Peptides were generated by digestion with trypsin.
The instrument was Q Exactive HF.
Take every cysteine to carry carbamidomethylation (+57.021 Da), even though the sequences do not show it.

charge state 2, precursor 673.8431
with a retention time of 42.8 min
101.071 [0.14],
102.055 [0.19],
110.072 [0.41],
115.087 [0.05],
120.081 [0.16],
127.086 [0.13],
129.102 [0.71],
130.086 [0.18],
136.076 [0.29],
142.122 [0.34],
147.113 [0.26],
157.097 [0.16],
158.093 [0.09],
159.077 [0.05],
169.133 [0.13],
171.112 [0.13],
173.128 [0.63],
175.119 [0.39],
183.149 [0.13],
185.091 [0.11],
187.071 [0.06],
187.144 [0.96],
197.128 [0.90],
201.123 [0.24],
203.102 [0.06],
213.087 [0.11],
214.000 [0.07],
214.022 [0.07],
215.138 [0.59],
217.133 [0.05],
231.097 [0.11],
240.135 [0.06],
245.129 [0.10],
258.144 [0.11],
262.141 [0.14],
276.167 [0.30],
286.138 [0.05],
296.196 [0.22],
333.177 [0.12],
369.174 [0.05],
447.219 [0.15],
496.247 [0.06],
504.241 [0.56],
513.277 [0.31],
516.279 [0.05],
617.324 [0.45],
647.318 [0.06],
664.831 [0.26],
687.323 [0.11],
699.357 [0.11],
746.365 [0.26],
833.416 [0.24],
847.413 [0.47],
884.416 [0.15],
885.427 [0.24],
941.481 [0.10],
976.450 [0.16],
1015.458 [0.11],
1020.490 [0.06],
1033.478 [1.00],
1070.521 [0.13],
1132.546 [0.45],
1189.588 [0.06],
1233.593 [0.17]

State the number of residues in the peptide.
Number of residues: 13.

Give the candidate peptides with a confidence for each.
ITVGETELGNADK (prob. 99%)

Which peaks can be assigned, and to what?
y1 147.113; y2 262.141; y3 333.177; y4 447.219; y5 504.241; y6 617.324; y7 746.365; y8 847.413; y9 976.450; y10 1033.478; y11 1132.546; y12 1233.593; b2 215.138; y1-H2O 129.102; y1-NH3 130.086; y10-H2O 1015.458; b2-H2O 197.128; b3-H2O 296.196; a2 187.144; precursor-H2O++ 664.831; internal VG 157.097; internal GE-CO 159.077; internal LG 171.112; internal TV-CO 173.128; internal GE 187.071; internal TV 201.123; internal ET-CO 203.102; internal ET-H2O 213.087; internal ET 231.097; internal TVG-H2O 240.135; internal TVG 258.144; internal VGE 286.138; E immonium 102.055

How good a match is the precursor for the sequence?
Since the calculated m/z is 673.8435, the error works out to -0.7 ppm.

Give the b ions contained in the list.
b2.

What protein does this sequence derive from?
Uncharacterized protein (DPMN_118122, A0A9D4JN80), residues 3230 to 3242.

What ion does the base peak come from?
The signal at m/z 1033.478 is annotated y10: the last 10 residues (GETELGNADK), charge 1+.